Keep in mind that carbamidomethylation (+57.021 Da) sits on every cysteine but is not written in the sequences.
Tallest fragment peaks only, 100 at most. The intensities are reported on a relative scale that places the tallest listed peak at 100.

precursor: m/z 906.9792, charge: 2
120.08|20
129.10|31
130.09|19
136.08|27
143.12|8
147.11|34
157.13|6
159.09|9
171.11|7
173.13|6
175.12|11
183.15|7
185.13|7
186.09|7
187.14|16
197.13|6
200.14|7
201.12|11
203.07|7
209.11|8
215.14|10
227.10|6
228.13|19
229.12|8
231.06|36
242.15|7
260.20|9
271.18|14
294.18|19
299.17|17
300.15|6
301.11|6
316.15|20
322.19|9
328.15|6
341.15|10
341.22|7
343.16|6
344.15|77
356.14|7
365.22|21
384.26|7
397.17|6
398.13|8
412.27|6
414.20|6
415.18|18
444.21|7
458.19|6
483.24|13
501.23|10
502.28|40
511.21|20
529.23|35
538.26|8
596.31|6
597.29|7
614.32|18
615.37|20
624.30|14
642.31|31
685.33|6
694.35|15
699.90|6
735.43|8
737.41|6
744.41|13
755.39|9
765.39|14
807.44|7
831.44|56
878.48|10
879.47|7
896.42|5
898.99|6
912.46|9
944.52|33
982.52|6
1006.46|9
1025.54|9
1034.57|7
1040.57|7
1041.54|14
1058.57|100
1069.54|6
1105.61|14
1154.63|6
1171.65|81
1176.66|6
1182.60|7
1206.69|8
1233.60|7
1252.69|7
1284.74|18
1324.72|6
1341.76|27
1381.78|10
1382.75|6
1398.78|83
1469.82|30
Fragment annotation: 147.11: y1 +K, 294.18: y2 +F, 365.22: y3 +A, 502.28: y4 +H, 615.37: y5 +L, 744.41: y6 +E, 831.44: y7 +S, 944.52: y8 +L, 1058.57: y9 +N, 1171.65: y10 +I, 1284.74: y11 +L, 1341.76: y12 +G, 1398.78: y13 +G, 699.90: y13++, 1469.82: y14 +A, 231.06: b2 +DD, 344.15: b3 +L, 415.18: b4 +A, 529.23: b6 +GG, 642.31: b7 +L, 982.52: b10 +INL, 129.10: y1-H2O, 130.09: y1-NH3, 1041.54: y9-NH3, 1324.72: y12-NH3, 397.17: b4-H2O, 511.21: b6-H2O, 624.30: b7-H2O, 203.07: a2, 316.15: a3, 501.23: a6, 614.32: a7, 143.12: int. GL-CO, 157.13: int. LA-CO, 171.11: int. GL, 173.13: int. LS-CO, 185.13: int. LA, 186.09: int. AGG, 200.14: int. IN-CO, 201.12: int. LS, 209.11: int. HA, 228.13: int. IN, 229.12: int. DL, 242.15: int. LAG, 299.17: int. LAGG, 322.19: int. LHA, 341.22: int. LIN, 444.21: int. NLSE, 120.08: imm F
Proposed peptide: DDLAGGLINLSELHAFK, 99%
Molecular formula: C81H129N21O26
Monoisotopic mass: 1811.9418 Da
Error: +1.1 ppm
Explained intensity: 72%
Cleavages seen: 15 of 16
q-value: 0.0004
Source protein: Globin domain-containing protein (LOC127357144, A0A8P4KH56)
Residues: 76-92
Taxon: Dicentrarchus labrax
Observed mass: 1811.944 Da
Cleavage: one end was not made by the enzyme
Order not fixed by the main ion series: none

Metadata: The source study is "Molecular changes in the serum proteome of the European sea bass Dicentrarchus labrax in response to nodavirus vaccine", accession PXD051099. Sample origin: Dicentrarchus labrax. Sample conditions: material: blood serum. Protease used: trypsin. MS used: Orbitrap Exploris 480.